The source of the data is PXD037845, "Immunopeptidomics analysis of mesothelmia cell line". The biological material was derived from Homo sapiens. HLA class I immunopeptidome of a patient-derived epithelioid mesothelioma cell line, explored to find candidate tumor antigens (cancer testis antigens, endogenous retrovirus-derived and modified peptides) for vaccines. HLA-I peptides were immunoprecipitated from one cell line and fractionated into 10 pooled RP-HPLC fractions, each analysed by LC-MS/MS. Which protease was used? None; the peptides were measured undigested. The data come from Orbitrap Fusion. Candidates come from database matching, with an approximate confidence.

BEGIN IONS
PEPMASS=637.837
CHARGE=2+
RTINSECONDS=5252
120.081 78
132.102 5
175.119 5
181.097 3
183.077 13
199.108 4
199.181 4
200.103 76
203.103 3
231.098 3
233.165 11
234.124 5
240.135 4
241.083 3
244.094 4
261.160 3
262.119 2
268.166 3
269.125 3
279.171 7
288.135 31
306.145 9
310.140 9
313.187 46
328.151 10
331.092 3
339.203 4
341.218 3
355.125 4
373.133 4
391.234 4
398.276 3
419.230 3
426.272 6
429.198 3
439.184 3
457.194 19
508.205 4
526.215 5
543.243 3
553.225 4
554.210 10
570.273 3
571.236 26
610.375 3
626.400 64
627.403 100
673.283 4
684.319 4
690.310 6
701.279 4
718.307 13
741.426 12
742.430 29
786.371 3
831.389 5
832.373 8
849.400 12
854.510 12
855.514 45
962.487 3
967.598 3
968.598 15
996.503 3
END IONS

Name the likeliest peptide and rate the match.
AQILPTEENFL
Posterior probability: 99%
Alternatives: none close

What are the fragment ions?
132.102 y1 | 279.171 y2 | 849.400 y7 | 962.487 y8 | 200.103 b2 | 313.187 b3 | 426.272 b4 | 996.503 b9 | 261.160 y2-H2O | 831.389 y7-H2O | 832.373 y7-NH3 | 183.077 b2-NH3 | 398.276 a4 | 310.140 int PTE-H2O | 328.151 int PTE | 457.194 int PTEE | 571.236 int PTEEN | 718.307 int PTEENF | 120.081 imm F

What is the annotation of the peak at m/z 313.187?
m/z 313.187 is assigned as b3, that is, the first 3 residues (AQI), charge 1+.

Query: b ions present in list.
b2, b3, b4 and b9.